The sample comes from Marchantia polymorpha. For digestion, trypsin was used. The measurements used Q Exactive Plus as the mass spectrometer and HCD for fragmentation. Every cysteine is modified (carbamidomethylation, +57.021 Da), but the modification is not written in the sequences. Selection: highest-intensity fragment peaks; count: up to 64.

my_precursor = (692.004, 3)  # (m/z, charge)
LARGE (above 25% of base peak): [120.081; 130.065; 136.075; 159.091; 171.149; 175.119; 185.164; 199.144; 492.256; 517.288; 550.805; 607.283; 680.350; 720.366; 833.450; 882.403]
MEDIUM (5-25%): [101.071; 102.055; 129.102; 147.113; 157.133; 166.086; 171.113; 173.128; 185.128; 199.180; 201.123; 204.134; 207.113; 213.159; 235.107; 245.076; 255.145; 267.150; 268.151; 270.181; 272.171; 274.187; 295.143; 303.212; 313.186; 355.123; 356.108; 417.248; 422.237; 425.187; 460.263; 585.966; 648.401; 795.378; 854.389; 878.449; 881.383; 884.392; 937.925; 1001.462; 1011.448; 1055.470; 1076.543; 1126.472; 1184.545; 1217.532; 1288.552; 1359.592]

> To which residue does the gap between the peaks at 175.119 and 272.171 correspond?
For a gap of 97.052, the match is proline (P), with residue mass 97.053.

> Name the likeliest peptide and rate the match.
* LAQQDAQENGWLLDGYPR: 0.99

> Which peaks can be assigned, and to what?
175.119,y1+
272.171,y2+
492.256,y4+
607.283,y5+
720.366,y6+
833.450,y7+
1076.543,y9+
185.128,b2+
313.186,b3+
1055.470,b10+
255.145,y2-NH3+
295.143,y5-H2O++
157.133,a2+
101.071,imm. Q
102.055,imm. E
136.075,imm. Y
159.091,imm. W
Another precursor seems to contribute: IVSFEDQEDESDYGWVR [z=3] - b2+ 213.159, y2+ 274.187, y3+ 460.263, y4+ 517.288, y5+ 680.350, y6+ 795.378, y7+ 882.403, y8+ 1011.448, y9+ 1126.472